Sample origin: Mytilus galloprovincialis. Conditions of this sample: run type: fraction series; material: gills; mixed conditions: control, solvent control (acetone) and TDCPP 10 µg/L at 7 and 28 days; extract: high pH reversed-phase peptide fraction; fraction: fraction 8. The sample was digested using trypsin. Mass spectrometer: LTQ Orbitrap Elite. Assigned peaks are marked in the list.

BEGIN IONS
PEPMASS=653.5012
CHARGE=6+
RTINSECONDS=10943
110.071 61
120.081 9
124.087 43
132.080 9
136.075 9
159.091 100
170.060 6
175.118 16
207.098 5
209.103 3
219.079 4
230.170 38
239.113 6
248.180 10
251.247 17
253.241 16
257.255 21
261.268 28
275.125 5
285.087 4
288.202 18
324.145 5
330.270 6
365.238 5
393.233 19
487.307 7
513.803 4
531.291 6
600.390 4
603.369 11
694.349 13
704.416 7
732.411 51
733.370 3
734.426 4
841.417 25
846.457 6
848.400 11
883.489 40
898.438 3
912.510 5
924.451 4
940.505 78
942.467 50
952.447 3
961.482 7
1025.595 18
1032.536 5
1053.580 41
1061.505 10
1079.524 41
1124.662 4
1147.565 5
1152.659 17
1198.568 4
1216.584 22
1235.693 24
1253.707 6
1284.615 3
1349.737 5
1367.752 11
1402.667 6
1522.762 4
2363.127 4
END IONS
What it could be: no peptide assigned